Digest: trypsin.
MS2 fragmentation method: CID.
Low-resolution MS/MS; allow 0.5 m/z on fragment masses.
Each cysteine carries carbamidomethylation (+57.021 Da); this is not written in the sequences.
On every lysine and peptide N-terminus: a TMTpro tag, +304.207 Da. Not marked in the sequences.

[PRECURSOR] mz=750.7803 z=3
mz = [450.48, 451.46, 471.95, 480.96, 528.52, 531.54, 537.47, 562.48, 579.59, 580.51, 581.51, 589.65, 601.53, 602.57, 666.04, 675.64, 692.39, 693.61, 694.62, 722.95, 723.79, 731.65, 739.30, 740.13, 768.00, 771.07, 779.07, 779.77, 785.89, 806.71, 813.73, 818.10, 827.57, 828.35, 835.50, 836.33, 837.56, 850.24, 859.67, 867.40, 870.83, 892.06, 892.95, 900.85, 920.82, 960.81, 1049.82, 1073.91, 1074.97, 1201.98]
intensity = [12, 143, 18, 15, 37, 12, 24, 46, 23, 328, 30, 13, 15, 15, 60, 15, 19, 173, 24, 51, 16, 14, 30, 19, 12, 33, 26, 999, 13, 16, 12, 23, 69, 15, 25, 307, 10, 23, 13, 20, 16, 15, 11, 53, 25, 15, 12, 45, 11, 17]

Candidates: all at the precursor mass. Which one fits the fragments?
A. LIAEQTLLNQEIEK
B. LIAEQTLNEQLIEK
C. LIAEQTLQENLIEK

LIAEQTLQENLIEK (C).

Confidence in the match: high
Ions assigned: y1+ = 451.46, b7-H2O++ = 528.52, b7++ = 537.47, y2-H2O+ = 562.48, y2+ = 580.51, y2+ M+1 = 581.51, b9++ = 666.04, y3+ = 693.61, y3+ M+1 = 694.62, b10++ = 722.95, b11++ = 779.77, b12++ = 836.33, b13++ = 900.85, y5+ = 920.82, b7+ = 1073.91, b7+ M+1 = 1074.97